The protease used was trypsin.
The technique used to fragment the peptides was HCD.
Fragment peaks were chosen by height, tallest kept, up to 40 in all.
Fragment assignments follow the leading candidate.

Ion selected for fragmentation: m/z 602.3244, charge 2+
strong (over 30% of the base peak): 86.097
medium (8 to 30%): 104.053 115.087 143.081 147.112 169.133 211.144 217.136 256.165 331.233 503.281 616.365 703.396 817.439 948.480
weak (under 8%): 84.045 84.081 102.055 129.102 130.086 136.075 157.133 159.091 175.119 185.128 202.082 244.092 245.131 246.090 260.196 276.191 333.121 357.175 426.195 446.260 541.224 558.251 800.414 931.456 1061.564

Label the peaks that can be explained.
[(147.112, "y(1)"), (260.196, "y(2)"), (331.233, "y(3)"), (446.260, "y(4)"), (503.281, "y(5)"), (616.365, "y(6)"), (703.396, "y(7)"), (817.439, "y(8)"), (948.480, "y(9)"), (1061.564, "y(10)"), (143.081, "b(2)"), (256.165, "b(3)"), (129.102, "y(1)-18"), (130.086, "y(1)-17"), (800.414, "y(8)-17"), (931.456, "y(9)-17"), (115.087, "a(2)"), (157.133, "int. AL-28"), (185.128, "int. AL"), (202.082, "int. NS"), (217.136, "int. LM-28"), (244.092, "int. GDA"), (245.131, "int. LM"), (246.090, "int. MN"), (333.121, "int. MNS"), (357.175, "int. LGDA"), (84.081, "immonium K-17"), (86.097, "immonium L/I"), (104.053, "immonium M")]

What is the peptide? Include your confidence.
AALMNSLGDALK 99%

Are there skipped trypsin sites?
Missed sites: 0.

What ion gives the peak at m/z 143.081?
It is b(2) at m/z 143.081: the first 2 residues (AA), charge 1+.

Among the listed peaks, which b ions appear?
b2 and b3.